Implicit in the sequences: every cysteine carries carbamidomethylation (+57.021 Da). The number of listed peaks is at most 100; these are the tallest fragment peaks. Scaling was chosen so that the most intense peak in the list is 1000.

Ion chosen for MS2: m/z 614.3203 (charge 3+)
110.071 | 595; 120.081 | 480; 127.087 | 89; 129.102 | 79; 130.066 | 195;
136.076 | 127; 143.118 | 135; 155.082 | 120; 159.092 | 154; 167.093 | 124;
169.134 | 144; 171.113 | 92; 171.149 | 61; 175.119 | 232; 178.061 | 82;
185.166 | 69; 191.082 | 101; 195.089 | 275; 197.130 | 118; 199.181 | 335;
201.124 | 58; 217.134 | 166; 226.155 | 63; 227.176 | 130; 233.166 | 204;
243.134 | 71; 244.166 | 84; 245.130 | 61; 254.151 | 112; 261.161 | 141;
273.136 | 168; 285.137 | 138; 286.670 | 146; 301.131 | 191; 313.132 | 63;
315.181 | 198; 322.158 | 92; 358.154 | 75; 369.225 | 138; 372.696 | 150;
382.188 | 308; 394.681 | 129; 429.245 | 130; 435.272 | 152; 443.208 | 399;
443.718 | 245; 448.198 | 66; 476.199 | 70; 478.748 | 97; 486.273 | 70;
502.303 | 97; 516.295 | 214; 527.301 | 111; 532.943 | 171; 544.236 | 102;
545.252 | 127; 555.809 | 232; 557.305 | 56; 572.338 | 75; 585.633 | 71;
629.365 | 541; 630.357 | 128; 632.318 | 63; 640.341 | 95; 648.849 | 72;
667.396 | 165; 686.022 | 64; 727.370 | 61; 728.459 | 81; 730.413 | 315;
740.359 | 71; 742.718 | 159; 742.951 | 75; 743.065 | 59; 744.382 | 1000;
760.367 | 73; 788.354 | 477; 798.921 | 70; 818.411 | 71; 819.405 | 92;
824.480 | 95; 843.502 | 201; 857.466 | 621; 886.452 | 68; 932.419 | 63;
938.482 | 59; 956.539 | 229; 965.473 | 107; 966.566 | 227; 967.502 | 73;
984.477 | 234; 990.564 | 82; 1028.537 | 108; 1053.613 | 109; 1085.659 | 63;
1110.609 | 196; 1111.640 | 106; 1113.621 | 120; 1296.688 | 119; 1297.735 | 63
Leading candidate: PFHYWGPVIDGHFLR
Confidence: probable, 90%
PTMs: none | Elemental formula: C91H121N23O19 | Matched intensity: 58% | Backbone bonds with an ion: 12 of 14 | From protein: Thyroglobulin (TG, P01266) | Location: 2475-2489 | Protein's organism: Homo sapiens | Observed mass: 1839.939 Da | Order not fixed by the main ion series: P1-F2, F13-L14
Identified fragments: y1 at 175.119, y3 at 435.272, y4 at 572.338, y4 2+ at 286.670, y5 2+ at 315.181, y6 at 744.382, y6 2+ at 372.696, y7 at 857.466, y8 at 956.539, y9 2+ at 527.301, y10 at 1110.609, y10 2+ at 555.809, y11 at 1296.688, y11 2+ at 648.849, y13 3+ at 532.943, b2 at 245.130, b3 at 382.188, b4 at 545.252, b6 at 788.354, b6 2+ at 394.681, b7 2+ at 443.208, b8 at 984.477, y11-NH3 2+ at 640.341, a2 at 217.134, int GP-CO at 127.087, int GP at 155.082, int GH-CO at 167.093, int PV-CO at 169.134, int GH at 195.089, int PV at 197.130, int FL-CO at 233.166, int GPV at 254.151, int FL at 261.161, int HY-CO at 273.136, int FH at 285.137, int HY at 301.131, int FHY at 448.198, int HYWG at 544.236, imm(H) at 110.071, imm(F) at 120.081, imm(Y) at 136.076, imm(W) at 159.092

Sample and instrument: The origin of the sample is Homo sapiens. MS2 fragmentation method: HCD.